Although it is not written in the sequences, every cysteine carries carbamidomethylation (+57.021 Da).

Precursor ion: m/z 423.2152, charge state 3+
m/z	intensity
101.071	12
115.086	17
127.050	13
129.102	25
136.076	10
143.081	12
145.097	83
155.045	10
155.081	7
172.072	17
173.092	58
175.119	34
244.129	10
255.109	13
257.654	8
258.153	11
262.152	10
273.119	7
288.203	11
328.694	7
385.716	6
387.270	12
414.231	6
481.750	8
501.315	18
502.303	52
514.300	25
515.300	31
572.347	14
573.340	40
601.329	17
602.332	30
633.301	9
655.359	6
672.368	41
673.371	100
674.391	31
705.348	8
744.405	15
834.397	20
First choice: AAYKEENSISR, probability 90%
PTMs: none | Formula: C53H86N16O20 | Explained intensity: 14% | Source protein: Large ribosomal subunit protein bL27m (MRP7, P12687) | Location: 139-149 | Measured neutral mass: 1266.624 Da | Stretches of unproven order: E6-I9
Identified fragments:
101.071	12	?
115.086	17	a2
127.050	13	?
129.102	25	?
136.076	10	imm. Y
143.081	12	b2
145.097	83	?
155.045	10	?
155.081	7	?
172.072	17	?
173.092	58	?
175.119	34	y1
244.129	10	?
255.109	13	?
257.654	8	?
258.153	11	?
262.152	10	y2
273.119	7	?
288.203	11	?
328.694	7	?
385.716	6	?
387.270	12	?
414.231	6	?
481.750	8	y8++
501.315	18	?
502.303	52	?
514.300	25	?
515.300	31	?
572.347	14	?
573.340	40	?
601.329	17	?
602.332	30	?
633.301	9	?
655.359	6	?
672.368	41	?
673.371	100	?
674.391	31	?
705.348	8	y6
744.405	15	?
834.397	20	y7
Looks chimeric with: TAASPIER [z=2] - b2 at 173.09 | b3 at 244.13 | y4 at 514.30 | y5 at 601.33 | y6 at 672.37

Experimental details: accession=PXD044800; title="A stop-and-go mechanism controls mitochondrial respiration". Organism: Saccharomyces cerevisiae. Experimental condition: material: mitochondria. The proteins had been digested by trypsin. Run on Orbitrap Exploris 480.